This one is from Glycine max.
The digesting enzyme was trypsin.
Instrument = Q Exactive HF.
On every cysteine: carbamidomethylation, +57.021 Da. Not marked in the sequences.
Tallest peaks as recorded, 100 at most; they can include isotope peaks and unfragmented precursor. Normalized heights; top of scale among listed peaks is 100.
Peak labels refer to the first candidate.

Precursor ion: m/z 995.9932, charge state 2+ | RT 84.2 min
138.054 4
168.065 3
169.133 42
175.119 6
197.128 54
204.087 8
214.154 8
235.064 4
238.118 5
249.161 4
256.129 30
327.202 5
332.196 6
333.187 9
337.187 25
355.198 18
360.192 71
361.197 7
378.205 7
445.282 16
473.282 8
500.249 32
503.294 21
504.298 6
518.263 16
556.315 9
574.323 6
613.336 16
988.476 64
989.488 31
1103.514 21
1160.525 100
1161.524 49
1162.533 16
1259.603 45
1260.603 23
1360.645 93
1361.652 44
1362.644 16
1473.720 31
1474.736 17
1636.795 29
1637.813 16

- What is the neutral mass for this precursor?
  1989.972 Da = 2 × (m/z − 1.00728).

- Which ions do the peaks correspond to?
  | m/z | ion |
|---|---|
| 175.12 | y1 +R |
| 333.19 | y3 +AS |
| 503.29 | y5 +GL |
| 988.48 | y10 |
| 1103.51 | y11 +D |
| 1160.53 | y12 +G |
| 1259.60 | y13 +V |
| 1360.65 | y14 +T |
| 1473.72 | y15 +I |
| 1636.80 | y16 +Y |
| 256.13 | b3 +SAP |
| 355.20 | b4 +V |
| 518.26 | b5 +Y |
| 238.12 | b3-18 |
| 337.19 | b4-18 |
| 500.25 | b5-18 |
| 613.34 | b6-18 |
| 327.20 | a4 |
| 169.13 | int(PV-28) |
| 197.13 | int(PV) |
| 360.19 | int(PVY) |
| 378.21 | int(YIT) |
| 574.32 | int(PVYIT) |
| 361.20 | int(PVY) isotope |
| 504.30 | y5 isotope |
| 989.49 | y10 isotope |
| 1161.52 | y12 isotope |
| 1162.53 | y12 2nd isotope |
| 1260.60 | y13 isotope |
| 1361.65 | y14 isotope |
| 1362.64 | y14 2nd isotope |
| 1474.74 | y15 isotope |

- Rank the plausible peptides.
  1) SAPVYITVGDGGNQEGLASR, 99%

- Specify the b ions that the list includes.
  b3, b4 and b5.

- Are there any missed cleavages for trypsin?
  None.

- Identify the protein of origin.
  Purple acid phosphatase (Pap3, Q6YGT9), residues 416 to 435.